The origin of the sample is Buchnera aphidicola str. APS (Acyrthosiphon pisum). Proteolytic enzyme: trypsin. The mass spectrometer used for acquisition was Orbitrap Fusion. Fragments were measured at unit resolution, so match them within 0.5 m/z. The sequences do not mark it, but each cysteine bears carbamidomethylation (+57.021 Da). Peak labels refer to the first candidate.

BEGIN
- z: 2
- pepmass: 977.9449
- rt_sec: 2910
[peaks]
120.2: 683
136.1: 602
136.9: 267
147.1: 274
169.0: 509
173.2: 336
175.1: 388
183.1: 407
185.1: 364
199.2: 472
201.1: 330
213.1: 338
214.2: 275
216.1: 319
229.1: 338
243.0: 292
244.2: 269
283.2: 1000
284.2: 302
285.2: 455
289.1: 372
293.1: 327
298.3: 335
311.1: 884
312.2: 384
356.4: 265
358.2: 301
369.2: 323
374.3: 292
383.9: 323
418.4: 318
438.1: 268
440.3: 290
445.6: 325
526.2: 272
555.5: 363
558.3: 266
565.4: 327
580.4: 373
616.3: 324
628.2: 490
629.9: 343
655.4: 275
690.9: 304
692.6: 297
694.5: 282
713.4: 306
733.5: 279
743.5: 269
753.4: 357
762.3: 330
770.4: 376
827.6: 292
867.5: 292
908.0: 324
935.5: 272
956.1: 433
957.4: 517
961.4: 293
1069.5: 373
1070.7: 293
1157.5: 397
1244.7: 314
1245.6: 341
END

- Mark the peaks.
  175.1  y1 +R
289.1  y2 +N
565.4  y4 +FE
1069.5  y8
311.1  b2 +YF
526.2  y8-H2O 2+
293.1  b2-H2O
283.2  a2
120.2  Imm-F

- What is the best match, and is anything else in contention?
  1. YFVNTSSSIEDFFENR | 99%

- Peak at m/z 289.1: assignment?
  The signal at m/z 289.1 corresponds to y2, namely the last 2 residues (NR), charge 1+.

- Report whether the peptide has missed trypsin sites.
  No, none.

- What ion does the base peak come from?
  Ion: a2. m/z: 283.2. Corresponds to the first 2 residues (YF), charge 1+, minus CO.

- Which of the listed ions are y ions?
  y1, y2, y4 and y8.